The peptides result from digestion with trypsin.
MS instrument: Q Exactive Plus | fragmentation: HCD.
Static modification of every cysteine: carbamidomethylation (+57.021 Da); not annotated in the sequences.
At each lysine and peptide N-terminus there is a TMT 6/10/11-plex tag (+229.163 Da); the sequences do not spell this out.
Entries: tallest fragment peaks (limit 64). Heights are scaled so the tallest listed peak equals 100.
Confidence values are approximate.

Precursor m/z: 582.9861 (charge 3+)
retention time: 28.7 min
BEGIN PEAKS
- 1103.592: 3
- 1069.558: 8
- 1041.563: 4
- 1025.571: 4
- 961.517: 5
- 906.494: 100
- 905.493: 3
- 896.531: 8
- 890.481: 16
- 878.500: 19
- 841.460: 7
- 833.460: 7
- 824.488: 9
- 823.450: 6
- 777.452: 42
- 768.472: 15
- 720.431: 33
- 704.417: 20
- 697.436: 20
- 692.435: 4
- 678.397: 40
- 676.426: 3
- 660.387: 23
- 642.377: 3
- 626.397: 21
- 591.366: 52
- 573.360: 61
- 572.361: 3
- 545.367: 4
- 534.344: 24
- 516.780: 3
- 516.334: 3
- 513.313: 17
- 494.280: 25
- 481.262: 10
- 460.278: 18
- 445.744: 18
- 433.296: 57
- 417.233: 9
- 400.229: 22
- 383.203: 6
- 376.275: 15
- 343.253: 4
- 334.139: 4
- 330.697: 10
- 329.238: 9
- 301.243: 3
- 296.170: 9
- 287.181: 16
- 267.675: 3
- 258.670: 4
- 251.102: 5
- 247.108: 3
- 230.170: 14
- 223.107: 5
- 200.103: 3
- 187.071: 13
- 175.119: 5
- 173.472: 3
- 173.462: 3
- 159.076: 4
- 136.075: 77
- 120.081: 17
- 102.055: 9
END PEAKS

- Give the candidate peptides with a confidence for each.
  VMLFGEYSGTGK
Certainty: 99%

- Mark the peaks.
  102.055 (imm E); 120.081 (imm F); 136.075 (imm Y); 159.076 (internal GT); 187.071 (internal GE); 223.107 (internal YS-CO); 230.170 (cleaved tag); 251.102 (internal YS); 258.670 (y3-H2O 2+); 267.675 (y3 2+); 287.181 (y4-H2O 2+); 301.243 (a1); 329.238 (b1); 330.697 (y5-H2O 2+); 334.139 (internal FGE); 376.275 (y1); 433.296 (y2); 460.278 (b2); 516.334 (y3-H2O); 534.344 (y3); 545.367 (a3); 573.360 (b3); 591.366 (y4); 660.387 (y5-H2O); 678.397 (y5); 692.435 (a4); 720.431 (b4); 777.452 (b5); 823.450 (y6-H2O); 841.460 (y6); 878.500 (a6); 906.494 (b6); 1041.563 (a7); 1069.558 (b7)

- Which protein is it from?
  Low molecular weight phosphotyrosine protein phosphatase-like protein (CTHT_0063890, G0SEI7, Chaetomium thermophilum), residues 91 to 102.